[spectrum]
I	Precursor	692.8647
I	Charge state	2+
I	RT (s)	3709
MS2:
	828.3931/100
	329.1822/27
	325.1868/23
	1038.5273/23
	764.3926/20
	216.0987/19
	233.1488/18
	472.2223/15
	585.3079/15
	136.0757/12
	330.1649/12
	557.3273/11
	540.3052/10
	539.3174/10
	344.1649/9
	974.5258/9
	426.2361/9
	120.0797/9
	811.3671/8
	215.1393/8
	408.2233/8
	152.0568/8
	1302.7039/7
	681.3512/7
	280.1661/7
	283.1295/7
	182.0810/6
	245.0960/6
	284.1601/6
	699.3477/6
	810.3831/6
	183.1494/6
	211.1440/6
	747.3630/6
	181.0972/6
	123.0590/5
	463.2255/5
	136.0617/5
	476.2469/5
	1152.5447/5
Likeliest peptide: M(+15.99)PVQLNEPLNTL
Confidence: 0.99
Mods: oxidation on M1
Elemental formula: C60H101N15O20S
Theoretical neutral mass: 1383.7068 Da
Mass error: +5.8 ppm
Matched intensity: 81%
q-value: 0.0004
Taxon: Homo sapiens
Neutral mass: 1383.715 Da
Order taken from the database: M1-P2, P8-L9, T11-L12
Peaks accounted for: {"181.0972": "b2-CH4SO", "183.1494": "int. PL-CO", "211.1440": "int. PL", "215.1393": "y2-H2O", "216.0987": "int. NT", "233.1488": "y2", "245.0960": "b2", "280.1661": "b3-CH4SO", "325.1868": "int. PVQ", "329.1822": "y3-H2O", "330.1649": "y3-NH3", "344.1649": "b3", "408.2233": "b4-CH4SO", "426.2361": "int. PLNT", "472.2223": "b4", "539.3174": "y5-H2O", "540.3052": "y5-NH3", "557.3273": "y5", "585.3079": "b5", "699.3477": "b6", "764.3926": "b7-CH4SO", "810.3831": "b7-H2O", "811.3671": "b7-NH3", "828.3931": "b7", "974.5258": "b9-CH4SO", "1038.5273": "b9"}

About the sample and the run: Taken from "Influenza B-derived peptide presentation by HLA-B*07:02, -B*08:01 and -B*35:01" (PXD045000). Material from Homo sapiens was analysed. Sample conditions: strain: C1R.B*35:01; material: B-lymphoblastoid cells; genotype: transfected with HLA-B*35:01; treatment: uninfected; extract: HLA class I peptides immunopurified with W6/32 antibody; fraction: pool 5. Keep in mind that nobody digested this sample with a protease before measuring it. What were the spectra measured on? Q Exactive.